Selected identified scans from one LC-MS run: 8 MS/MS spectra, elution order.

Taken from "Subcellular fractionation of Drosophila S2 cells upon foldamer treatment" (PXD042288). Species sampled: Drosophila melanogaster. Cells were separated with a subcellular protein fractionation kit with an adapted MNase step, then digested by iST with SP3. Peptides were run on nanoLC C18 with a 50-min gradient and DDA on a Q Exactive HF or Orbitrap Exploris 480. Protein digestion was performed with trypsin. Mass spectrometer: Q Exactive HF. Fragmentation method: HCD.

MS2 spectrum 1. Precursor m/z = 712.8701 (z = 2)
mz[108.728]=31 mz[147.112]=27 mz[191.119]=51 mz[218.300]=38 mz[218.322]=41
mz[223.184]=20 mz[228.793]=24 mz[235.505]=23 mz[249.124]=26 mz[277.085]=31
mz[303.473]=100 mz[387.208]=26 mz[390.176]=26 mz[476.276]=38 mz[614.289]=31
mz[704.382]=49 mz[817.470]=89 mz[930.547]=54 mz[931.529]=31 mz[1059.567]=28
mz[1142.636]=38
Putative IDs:
  AFM[Oxidation]EILIDTVEK	90%
Peak assignments: {"y1": 147.11, "y4": 476.28, "y6": 704.38, "y7": 817.47, "y8": 930.55, "y10-CH4SO": 1142.64, "a2": 191.12}

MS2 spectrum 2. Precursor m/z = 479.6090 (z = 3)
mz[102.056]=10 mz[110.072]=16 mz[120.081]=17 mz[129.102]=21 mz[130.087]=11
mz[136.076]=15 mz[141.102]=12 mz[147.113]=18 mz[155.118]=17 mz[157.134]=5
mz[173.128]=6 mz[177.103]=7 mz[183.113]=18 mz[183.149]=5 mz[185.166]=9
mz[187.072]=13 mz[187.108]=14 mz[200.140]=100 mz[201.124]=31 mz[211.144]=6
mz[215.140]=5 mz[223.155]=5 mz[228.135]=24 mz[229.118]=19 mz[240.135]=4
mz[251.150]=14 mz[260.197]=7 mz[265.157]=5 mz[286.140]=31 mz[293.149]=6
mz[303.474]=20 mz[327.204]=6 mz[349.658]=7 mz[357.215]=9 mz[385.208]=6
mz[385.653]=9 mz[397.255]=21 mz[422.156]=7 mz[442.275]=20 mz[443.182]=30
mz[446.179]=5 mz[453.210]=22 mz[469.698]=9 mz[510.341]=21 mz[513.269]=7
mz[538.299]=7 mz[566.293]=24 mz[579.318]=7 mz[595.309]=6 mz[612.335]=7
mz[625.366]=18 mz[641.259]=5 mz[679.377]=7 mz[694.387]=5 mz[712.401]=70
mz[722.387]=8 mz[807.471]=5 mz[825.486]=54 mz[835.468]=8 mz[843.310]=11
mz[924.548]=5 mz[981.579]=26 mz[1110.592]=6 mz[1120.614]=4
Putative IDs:
  NIVEGVLSDIHIK	99%
Peak assignments: {"y1": 147.11, "y2": 260.20, "y3": 397.26, "y4": 510.34, "y5": 625.37, "y6": 712.40, "y7": 825.49, "y8": 924.55, "y9": 981.58, "b2": 228.14, "b3": 327.20, "b5": 513.27, "b6": 612.34, "y1-H2O": 129.10, "y1-NH3": 130.09, "y6-H2O": 694.39, "y7-H2O": 807.47, "b6-NH3": 595.31, "a2": 200.14, "internal-LS-CO": 173.13, "internal-LS-H2O": 183.11, "internal-EG": 187.07, "internal-LS": 201.12, "internal-IH-CO": 223.16, "internal-VE": 229.12, "internal-IH": 251.15, "internal-VEG": 286.14, "internal-GVLS": 357.22, "internal-VEGV": 385.21, "internal-SDIH": 453.21, "Imm-E": 102.06, "Imm-H": 110.07}

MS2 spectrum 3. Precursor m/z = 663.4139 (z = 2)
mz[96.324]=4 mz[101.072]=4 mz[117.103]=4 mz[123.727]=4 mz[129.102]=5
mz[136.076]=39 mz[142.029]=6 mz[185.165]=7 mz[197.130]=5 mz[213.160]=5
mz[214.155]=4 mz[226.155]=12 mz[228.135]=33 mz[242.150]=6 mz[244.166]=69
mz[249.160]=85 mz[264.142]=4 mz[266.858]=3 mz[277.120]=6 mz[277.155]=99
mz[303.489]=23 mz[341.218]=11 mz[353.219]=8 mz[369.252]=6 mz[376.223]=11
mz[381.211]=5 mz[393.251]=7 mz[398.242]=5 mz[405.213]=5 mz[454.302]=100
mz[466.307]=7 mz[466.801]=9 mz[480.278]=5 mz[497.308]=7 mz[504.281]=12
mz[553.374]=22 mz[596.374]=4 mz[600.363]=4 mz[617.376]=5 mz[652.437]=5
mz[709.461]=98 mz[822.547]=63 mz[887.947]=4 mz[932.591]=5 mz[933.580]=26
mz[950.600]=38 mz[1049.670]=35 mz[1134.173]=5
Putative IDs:
  YLVQLGVVPLPK	99%
Peak assignments: {"y2": 244.17, "y4": 454.30, "y5": 553.37, "y6": 652.44, "y7": 709.46, "y8": 822.55, "y9": 950.60, "y10": 1049.67, "b2": 277.16, "b3": 376.22, "b4": 504.28, "y1-H2O": 129.10, "y2-H2O": 226.16, "y9-NH3": 933.58, "a2": 249.16, "internal-LV-CO": 185.17, "internal-VP": 197.13, "internal-LV": 213.16, "internal-QL-CO": 214.16, "internal-VQ": 228.14, "internal-QL": 242.15, "internal-LVQ": 341.22, "internal-GVVP": 353.22, "internal-LGVV": 369.25, "internal-VQLG": 398.24, "Imm-Q": 101.07, "Imm-Y": 136.08}

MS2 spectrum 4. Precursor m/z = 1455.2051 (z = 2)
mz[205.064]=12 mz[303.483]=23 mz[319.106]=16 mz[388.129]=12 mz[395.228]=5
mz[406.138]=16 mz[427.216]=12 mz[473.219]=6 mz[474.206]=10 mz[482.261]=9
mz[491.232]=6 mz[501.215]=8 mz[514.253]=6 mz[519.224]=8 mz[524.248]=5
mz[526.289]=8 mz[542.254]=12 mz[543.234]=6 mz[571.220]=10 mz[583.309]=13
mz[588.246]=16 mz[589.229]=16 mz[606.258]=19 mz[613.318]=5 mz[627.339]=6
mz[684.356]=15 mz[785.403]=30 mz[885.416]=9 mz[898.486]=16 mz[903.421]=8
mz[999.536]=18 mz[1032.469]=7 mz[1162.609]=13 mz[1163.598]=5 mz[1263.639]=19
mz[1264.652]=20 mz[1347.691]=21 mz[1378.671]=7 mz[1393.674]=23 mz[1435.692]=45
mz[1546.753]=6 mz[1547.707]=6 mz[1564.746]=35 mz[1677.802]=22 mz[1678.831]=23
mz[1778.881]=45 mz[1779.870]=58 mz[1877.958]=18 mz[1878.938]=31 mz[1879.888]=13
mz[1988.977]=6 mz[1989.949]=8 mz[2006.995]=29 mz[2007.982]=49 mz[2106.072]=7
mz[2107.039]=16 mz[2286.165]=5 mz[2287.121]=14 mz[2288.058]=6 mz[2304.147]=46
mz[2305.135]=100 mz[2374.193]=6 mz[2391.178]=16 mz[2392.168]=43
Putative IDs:
  M[Oxidation]GNSLSPTVEVTLEGDTYTLTTTSTFK	99%
Peak assignments: {"y3": 395.23, "y4": 482.26, "y5": 583.31, "y6": 684.36, "y7": 785.40, "y8": 898.49, "y9": 999.54, "y10": 1162.61, "y11": 1263.64, "y12": 1378.67, "y13": 1435.69, "y14": 1564.75, "y15": 1677.80, "y16": 1778.88, "y17": 1877.96, "y18": 2007.00, "y19": 2106.07, "y21": 2304.15, "y22": 2391.18, "b2": 205.06, "b3": 319.11, "b4": 406.14, "b5": 519.22, "b6": 606.26, "b9": 903.42, "b10": 1032.47, "y14-NH3": 1547.71, "y18-H2O": 1988.98, "y18-NH3": 1989.95, "y21-H2O": 2286.17, "y21-NH3": 2287.12, "b4-H2O": 388.13, "b5-H2O": 501.22, "b6-CH4SO": 542.25, "b6-H2O": 588.25, "b6-NH3": 589.23, "b9-H2O": 885.42, "a5": 491.23, "internal-PTVE": 427.22, "internal-PTVEV": 526.29, "internal-PTVEVT": 627.34, "y11 M+1": 1264.65, "y16 M+1": 1779.87, "y18 M+1": 2007.98, "y21 M+1": 2305.14, "y22 M+1": 2392.17}

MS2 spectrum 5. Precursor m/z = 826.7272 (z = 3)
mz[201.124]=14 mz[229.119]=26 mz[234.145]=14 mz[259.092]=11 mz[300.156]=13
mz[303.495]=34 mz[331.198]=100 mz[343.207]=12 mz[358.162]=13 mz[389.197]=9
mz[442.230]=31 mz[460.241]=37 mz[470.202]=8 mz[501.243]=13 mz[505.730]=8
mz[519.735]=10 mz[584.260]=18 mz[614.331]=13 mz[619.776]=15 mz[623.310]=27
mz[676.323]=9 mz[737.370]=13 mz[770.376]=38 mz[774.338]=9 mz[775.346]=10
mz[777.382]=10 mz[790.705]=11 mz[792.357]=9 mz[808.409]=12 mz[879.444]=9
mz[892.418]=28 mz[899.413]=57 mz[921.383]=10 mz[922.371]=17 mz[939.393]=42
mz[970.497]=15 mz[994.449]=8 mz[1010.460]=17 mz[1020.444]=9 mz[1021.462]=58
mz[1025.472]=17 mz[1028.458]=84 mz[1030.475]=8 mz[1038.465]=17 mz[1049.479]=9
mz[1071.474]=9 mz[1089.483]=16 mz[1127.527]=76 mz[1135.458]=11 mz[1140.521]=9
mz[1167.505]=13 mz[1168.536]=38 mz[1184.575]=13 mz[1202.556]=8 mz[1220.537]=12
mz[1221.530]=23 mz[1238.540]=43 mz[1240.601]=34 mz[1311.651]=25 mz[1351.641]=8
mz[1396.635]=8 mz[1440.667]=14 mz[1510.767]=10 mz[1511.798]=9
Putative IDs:
  LTNTM[Oxidation]NTM[Oxidation]VEAIVEEFYEPSK	90%
Peak assignments: {"y2": 234.15, "y3": 331.20, "y4": 460.24, "y5": 623.31, "y6": 770.38, "y7": 899.41, "y8": 1028.46, "y9": 1127.53, "y10": 1240.60, "y11": 1311.65, "b7": 792.36, "b8": 939.39, "b9": 1038.47, "b10": 1167.51, "b11": 1238.54, "y4-H2O": 442.23, "y8-H2O++": 505.73, "b8-H2O": 921.38, "b8-NH3": 922.37, "b9-H2O": 1020.44, "b11-H2O": 1220.54, "a9": 1010.46, "internal-VE-CO": 201.12, "internal-VE": 229.12, "internal-EE": 259.09, "internal-VEA": 300.16, "internal-VEE": 358.16}

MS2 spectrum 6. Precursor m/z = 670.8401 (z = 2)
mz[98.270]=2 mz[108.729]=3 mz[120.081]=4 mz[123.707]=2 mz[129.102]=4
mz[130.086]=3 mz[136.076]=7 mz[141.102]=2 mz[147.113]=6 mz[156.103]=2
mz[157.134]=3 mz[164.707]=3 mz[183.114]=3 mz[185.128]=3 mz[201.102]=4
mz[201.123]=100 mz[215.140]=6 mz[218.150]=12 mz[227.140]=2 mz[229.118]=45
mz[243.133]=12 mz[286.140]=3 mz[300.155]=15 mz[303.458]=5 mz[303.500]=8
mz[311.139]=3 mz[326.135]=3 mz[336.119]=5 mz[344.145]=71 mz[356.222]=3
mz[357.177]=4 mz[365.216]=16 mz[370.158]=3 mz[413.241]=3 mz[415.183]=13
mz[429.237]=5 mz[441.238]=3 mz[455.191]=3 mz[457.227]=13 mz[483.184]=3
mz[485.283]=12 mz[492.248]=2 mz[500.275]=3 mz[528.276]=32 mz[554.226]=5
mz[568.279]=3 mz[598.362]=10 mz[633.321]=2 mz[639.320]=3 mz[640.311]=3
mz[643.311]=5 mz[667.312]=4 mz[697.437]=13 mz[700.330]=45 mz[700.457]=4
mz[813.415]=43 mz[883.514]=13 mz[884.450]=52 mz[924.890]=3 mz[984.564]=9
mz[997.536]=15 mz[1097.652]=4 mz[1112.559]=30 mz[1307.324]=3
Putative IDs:
  DIDLALGDYFAK	99%
Peak assignments: {"y1": 147.11, "y2": 218.15, "y3": 365.22, "y5": 643.31, "y6": 700.33, "y7": 813.42, "y8": 884.45, "y9": 997.54, "y10": 1112.56, "b2": 229.12, "b3": 344.15, "b4": 457.23, "y1-H2O": 129.10, "y1-NH3": 130.09, "b3-H2O": 326.14, "a2": 201.12, "a4": 429.24, "internal-LA-CO": 157.13, "internal-LA": 185.13, "internal-LGD": 286.14, "internal-DLA": 300.16, "internal-YF": 311.14, "internal-GDY": 336.12, "internal-ALGD": 357.18, "internal-IDLA": 413.24, "internal-GDYF": 483.18, "Imm-F": 120.08, "Imm-Y": 136.08}

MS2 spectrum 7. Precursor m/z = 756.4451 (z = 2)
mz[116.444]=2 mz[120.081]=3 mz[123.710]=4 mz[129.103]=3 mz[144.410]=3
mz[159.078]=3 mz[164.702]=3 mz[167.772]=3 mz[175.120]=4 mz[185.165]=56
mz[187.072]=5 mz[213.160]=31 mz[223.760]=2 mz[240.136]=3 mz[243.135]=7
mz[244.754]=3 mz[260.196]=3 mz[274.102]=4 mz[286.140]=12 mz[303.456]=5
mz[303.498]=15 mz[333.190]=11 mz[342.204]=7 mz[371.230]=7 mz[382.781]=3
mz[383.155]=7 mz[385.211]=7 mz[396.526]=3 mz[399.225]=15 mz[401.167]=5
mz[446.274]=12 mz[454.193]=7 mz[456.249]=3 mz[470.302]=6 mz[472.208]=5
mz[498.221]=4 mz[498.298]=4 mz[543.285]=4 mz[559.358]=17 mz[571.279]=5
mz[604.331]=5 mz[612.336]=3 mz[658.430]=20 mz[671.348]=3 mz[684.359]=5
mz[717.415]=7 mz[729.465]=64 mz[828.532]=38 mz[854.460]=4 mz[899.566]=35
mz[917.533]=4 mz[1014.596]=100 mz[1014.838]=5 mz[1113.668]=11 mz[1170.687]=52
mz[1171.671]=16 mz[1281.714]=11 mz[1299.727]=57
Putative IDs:
  VIEGVDAVAVILGTR	99%
Peak assignments: {"y1": 175.12, "y3": 333.19, "y4": 446.27, "y5": 559.36, "y6": 658.43, "y7": 729.47, "y8": 828.53, "y9": 899.57, "y10": 1014.60, "y11": 1113.67, "y12": 1170.69, "y13": 1299.73, "b2": 213.16, "b3": 342.20, "b4": 399.23, "b5": 498.30, "b7": 684.36, "b9": 854.46, "y13-H2O": 1281.71, "a2": 185.17, "a4": 371.23, "a5": 470.30, "internal-EG": 187.07, "internal-IE": 243.14, "internal-EGV": 286.14, "internal-VDAV": 385.21, "internal-EGVD": 401.17}
Further peaks fit a co-eluting peptide: SADELLSFSSGEESLLESQIK/3 at m/z 757.04, with b2 159.08, y2 260.20, b3 274.10, y5 604.33, y6 717.42, y8 917.53

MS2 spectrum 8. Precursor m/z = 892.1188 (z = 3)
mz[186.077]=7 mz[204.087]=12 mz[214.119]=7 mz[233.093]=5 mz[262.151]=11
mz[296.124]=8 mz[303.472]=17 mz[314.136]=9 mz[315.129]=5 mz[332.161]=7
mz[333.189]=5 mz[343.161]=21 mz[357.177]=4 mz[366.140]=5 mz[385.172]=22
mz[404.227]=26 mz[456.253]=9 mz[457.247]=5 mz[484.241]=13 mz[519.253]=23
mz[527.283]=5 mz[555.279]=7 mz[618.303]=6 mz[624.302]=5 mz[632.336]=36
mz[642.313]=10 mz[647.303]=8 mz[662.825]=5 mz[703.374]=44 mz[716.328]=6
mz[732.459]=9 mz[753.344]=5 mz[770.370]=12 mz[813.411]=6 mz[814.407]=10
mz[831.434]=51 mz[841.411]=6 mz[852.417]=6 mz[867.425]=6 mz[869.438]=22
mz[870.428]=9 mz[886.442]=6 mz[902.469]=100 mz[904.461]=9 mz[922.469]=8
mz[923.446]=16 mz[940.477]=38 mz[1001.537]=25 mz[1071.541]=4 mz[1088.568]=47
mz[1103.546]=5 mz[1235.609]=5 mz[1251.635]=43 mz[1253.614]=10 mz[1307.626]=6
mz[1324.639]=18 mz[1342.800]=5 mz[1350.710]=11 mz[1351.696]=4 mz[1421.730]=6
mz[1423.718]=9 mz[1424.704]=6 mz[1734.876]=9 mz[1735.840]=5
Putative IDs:
  VNEIGEQVAPSEAVYSVAQALDAASR	99%
Peak assignments: {"y2": 262.15, "y3": 333.19, "y4": 404.23, "y5": 519.25, "y6": 632.34, "y7": 703.37, "y8": 831.43, "y9": 902.47, "y10": 1001.54, "y11": 1088.57, "y12": 1251.64, "y13": 1350.71, "y14": 1421.73, "y17": 1734.88, "b2": 214.12, "b3": 343.16, "b4": 456.25, "b6": 642.31, "b7": 770.37, "b8": 869.44, "b9": 940.48, "b12": 1253.61, "b13": 1324.64, "b14": 1423.72, "y8-NH3": 814.41, "y11-NH3": 1071.54, "b6-H2O": 624.30, "b7-NH3": 753.34, "b8-NH3": 852.42, "b9-H2O": 922.47, "b9-NH3": 923.45, "b12-H2O": 1235.61, "b13-NH3": 1307.63, "prec-NH3+++": 886.44, "internal-PSE-H2O": 296.12, "internal-PSE": 314.14, "internal-GEQ": 315.13, "internal-NEI": 357.18, "internal-APSE": 385.17, "internal-PSEAV": 484.24, "internal-PSEAVY": 647.30}